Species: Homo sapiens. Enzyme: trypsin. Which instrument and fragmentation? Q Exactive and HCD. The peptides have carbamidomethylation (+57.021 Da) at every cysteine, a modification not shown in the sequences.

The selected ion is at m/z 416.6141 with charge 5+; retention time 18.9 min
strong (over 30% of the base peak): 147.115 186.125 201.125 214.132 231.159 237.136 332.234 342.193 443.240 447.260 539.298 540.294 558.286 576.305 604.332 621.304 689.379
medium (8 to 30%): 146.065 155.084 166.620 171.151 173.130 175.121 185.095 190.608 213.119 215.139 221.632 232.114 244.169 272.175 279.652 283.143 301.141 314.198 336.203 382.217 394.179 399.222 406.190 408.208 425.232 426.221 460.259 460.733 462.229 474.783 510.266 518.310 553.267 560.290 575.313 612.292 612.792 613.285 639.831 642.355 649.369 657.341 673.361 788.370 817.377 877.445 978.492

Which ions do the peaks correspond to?
147.115 y(1) +K, 332.234 y(3) +GK, 166.620 y(3)²⁺, 447.260 y(4) +D, 576.305 y(5) +E, 877.445 y(8) +GML, 978.492 y(9) +T, 214.132 b(2) +RG, 342.193 b(3) +Q, 443.240 b(4) +T, 558.286 y(5)-H2O, 279.652 y(5)-H2O²⁺, 425.232 b(4)-H2O, 426.221 b(4)-NH3, 213.119 b(4)-H2O²⁺, 460.733 b(8)-H2O²⁺, 621.304 b(11)-H2O²⁺, 314.198 a(3), 186.125 internal-GK, 237.136 internal-VH

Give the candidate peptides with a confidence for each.
- RGQTCVVHYTGMLEDGKK (0.99)

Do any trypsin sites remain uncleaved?
It contains 2, located after R1 and K17.

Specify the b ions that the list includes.
b2, b3 and b4.

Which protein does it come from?
Peptidyl-prolyl cis-trans isomerase FKBP1A (FKBP1A, P62942), residues 19 to 36.